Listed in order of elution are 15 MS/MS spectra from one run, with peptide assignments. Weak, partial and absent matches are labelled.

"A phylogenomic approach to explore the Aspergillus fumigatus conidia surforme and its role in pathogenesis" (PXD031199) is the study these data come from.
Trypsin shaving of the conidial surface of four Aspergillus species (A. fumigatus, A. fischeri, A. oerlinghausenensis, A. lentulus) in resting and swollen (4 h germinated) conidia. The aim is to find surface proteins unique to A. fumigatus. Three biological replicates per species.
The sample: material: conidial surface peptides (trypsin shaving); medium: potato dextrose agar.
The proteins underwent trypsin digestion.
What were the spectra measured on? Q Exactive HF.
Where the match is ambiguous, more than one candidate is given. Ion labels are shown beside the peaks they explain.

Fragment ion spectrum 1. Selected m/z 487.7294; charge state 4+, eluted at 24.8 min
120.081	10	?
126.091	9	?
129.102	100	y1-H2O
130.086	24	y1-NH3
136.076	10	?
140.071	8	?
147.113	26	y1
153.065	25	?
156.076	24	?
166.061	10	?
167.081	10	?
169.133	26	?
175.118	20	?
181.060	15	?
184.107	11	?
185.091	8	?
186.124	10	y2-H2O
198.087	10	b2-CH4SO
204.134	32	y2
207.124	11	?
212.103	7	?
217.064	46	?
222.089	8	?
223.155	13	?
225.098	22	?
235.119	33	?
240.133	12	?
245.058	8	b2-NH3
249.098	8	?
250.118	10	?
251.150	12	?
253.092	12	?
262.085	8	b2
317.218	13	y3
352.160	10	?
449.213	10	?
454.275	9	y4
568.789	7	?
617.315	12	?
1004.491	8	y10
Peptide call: M[+15.9949]NPVDHPHGGGNHQHIGK
How sure: 90%
Other possibilities: none in contention
Monoisotopic mass: 1946.8918 Da

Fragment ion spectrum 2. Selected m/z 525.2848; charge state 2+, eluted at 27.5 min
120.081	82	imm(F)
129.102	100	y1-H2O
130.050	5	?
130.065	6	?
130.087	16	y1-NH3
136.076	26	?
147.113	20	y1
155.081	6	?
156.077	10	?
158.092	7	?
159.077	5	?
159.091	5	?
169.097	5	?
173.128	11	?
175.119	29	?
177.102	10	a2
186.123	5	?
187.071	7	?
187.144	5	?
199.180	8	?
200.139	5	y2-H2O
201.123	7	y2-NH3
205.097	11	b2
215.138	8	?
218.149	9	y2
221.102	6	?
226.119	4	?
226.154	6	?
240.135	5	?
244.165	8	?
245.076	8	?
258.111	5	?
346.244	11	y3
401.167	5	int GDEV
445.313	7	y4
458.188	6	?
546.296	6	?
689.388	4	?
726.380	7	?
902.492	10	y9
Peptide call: FGGDEVVKAK
How sure: 99%
Other possibilities: none in contention
Monoisotopic mass: 1048.5553 Da

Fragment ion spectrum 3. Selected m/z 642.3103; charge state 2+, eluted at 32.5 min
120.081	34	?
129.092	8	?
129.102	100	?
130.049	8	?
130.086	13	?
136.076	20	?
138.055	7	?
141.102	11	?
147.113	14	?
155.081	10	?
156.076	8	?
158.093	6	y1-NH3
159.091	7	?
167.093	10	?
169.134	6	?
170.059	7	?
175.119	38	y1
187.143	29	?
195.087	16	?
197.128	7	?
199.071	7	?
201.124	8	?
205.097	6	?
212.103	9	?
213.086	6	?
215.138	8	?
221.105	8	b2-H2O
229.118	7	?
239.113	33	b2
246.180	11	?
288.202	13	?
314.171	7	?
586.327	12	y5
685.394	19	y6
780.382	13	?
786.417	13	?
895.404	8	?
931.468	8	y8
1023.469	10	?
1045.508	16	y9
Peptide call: THNMDVPNVTR
How sure: 99%
Other possibilities: none in contention
Monoisotopic mass: 1282.6088 Da

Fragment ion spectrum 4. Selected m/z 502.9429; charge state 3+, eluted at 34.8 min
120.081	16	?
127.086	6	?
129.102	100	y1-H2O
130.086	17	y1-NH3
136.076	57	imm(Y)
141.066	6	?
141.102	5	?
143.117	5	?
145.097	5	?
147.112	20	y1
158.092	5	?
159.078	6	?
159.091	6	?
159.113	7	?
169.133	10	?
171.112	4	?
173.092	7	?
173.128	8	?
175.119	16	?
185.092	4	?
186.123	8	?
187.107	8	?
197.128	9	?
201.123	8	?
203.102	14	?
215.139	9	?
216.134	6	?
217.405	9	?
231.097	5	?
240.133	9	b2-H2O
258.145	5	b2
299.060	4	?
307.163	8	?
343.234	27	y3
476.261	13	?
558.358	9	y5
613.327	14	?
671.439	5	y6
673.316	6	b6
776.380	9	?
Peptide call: KETAENYLSKPVK
How sure: 99%
Other possibilities: none in contention
Monoisotopic mass: 1505.8090 Da

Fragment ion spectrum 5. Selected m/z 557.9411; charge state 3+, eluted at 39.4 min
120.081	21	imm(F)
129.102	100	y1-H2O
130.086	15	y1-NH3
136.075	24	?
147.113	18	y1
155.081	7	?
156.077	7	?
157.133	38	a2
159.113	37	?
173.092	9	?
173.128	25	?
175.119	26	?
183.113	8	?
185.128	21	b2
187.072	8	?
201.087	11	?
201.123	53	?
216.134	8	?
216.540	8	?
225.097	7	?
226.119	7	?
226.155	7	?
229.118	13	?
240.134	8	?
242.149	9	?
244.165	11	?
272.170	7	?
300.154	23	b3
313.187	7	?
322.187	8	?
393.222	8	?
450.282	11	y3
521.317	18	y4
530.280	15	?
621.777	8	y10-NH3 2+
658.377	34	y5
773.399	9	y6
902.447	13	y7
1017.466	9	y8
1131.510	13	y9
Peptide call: LADLQNDEDHAFRK
How sure: 99%
Other possibilities: none in contention
Monoisotopic mass: 1670.8012 Da

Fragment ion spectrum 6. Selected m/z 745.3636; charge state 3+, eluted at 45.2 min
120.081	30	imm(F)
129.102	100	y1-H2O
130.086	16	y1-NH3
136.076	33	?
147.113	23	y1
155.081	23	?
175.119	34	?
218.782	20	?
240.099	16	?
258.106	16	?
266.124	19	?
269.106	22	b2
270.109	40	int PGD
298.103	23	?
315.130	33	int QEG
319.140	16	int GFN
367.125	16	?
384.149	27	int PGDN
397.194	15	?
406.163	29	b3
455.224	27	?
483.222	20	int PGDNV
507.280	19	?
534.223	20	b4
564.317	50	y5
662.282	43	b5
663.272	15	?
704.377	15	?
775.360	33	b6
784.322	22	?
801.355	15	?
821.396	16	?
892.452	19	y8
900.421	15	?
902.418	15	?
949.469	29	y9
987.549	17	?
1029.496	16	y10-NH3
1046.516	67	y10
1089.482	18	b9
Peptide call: MHHQQLQEGVPGDNVGFNVK
How sure: 99%
Other possibilities: none in contention
Monoisotopic mass: 2233.0698 Da

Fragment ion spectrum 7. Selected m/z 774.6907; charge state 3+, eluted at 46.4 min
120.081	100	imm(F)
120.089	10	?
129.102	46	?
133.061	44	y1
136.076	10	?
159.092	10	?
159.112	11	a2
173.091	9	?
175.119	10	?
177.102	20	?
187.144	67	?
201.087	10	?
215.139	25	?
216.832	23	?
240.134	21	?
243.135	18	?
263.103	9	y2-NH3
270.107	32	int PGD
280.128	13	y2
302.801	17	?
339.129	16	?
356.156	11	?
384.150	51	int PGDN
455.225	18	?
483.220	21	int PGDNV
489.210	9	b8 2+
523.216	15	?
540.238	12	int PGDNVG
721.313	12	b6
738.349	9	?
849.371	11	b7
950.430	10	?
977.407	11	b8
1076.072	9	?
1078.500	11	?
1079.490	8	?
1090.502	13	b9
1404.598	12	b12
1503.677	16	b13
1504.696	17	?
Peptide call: SVEMHHQQLQEGVPGDNVGFN
How sure: 90%
Other possibilities: none in contention
Monoisotopic mass: 2321.0495 Da

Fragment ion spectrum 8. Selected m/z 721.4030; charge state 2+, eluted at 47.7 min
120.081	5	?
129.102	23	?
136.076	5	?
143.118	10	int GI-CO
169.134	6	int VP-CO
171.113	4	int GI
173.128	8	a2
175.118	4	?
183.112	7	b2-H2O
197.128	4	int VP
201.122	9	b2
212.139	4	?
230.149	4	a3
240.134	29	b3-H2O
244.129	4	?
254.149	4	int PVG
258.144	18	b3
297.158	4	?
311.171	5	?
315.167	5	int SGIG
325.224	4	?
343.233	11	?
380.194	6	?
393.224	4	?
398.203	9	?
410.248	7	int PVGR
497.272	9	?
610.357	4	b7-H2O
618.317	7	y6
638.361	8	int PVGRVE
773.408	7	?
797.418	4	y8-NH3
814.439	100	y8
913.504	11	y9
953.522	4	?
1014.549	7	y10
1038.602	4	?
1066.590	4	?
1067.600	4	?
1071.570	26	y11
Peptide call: ISGIGTVPVGRVETG
How sure: 99%
Other possibilities: none in contention
Monoisotopic mass: 1440.7936 Da

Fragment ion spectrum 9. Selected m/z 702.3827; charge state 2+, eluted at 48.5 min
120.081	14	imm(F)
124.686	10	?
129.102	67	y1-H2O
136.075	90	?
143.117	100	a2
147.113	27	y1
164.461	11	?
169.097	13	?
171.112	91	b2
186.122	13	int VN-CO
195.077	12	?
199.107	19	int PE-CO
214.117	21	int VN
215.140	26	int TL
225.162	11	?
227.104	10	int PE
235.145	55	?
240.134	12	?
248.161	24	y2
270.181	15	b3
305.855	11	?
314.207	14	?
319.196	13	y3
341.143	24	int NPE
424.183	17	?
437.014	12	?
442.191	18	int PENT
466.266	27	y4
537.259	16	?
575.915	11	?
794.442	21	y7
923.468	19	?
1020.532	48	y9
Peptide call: AVVNPENTLFATK
How sure: 99%
Other possibilities: none in contention
Monoisotopic mass: 1402.7456 Da

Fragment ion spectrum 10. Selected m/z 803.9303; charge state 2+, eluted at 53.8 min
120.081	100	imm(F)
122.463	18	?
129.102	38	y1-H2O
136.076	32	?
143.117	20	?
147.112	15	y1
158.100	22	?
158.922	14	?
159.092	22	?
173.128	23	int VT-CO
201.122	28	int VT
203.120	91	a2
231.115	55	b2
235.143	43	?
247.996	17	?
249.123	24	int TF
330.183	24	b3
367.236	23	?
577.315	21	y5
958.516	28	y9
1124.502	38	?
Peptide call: MVVTFAPANVTTEVK
How sure: 90%
Other possibilities: none in contention
Monoisotopic mass: 1605.8436 Da

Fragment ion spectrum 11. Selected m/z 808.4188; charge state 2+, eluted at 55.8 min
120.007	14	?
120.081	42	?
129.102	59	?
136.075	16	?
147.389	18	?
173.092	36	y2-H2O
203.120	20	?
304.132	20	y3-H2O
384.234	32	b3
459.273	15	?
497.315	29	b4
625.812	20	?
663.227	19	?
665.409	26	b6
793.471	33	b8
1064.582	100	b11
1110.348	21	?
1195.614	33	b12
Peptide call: LNRLPAAGVGDMVMAT
How sure: 90%
Other possibilities: none in contention
Monoisotopic mass: 1614.8222 Da

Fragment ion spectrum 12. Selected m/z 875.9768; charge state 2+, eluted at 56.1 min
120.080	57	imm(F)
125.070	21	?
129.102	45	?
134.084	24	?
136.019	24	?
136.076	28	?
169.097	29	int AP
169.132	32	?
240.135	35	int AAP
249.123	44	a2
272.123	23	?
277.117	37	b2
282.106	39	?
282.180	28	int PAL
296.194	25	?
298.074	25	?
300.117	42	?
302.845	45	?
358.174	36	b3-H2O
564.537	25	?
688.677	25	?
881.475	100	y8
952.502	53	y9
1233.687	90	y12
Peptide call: EFVAAPALAPPEVAVNR
How sure: 50%
Other possibilities: none in contention

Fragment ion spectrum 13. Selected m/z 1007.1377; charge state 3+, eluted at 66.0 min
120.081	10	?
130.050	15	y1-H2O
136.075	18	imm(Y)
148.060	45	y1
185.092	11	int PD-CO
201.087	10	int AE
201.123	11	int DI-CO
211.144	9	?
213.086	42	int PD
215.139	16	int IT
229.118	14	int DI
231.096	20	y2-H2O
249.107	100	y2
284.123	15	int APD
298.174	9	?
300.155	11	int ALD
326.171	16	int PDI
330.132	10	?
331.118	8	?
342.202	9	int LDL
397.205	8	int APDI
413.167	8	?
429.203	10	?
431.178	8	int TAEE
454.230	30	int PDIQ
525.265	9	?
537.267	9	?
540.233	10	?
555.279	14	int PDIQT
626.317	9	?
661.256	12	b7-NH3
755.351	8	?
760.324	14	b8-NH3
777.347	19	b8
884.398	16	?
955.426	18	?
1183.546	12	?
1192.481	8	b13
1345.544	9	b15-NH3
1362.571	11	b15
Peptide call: YGQSAGNVGDEGGVAPDIQTAEEALDLITE
How sure: 60%
Other possibilities: none in contention

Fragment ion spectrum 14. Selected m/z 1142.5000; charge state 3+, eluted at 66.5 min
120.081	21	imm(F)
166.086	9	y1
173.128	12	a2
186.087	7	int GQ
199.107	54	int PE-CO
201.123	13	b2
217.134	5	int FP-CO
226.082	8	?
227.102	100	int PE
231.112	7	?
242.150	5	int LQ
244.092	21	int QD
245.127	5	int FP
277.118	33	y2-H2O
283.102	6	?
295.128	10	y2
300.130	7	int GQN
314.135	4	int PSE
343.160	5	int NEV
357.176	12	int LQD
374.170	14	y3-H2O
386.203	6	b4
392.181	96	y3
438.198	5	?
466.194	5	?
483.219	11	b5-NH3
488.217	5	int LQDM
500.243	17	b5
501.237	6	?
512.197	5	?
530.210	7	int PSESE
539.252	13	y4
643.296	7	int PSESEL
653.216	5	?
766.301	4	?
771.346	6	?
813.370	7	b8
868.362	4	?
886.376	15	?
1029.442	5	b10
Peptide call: SLGQNPSESELQDMINEVDADNNGTIDFPEF
How sure: 90%
Other possibilities: none in contention
Monoisotopic mass: 3424.4889 Da

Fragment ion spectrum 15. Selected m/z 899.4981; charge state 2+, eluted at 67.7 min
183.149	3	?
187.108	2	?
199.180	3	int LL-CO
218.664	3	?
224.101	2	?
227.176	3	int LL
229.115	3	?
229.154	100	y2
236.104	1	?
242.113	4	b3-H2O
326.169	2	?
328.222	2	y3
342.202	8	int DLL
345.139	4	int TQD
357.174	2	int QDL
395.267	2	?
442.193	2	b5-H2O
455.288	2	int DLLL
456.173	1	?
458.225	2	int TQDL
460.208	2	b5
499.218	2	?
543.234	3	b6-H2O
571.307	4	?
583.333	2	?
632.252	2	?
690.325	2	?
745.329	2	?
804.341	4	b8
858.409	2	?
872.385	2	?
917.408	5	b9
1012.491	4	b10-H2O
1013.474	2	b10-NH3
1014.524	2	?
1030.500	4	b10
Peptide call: ATSAETQDLLLLDVVPL
How sure: 90%
Other possibilities: none in contention
Monoisotopic mass: 1796.9771 Da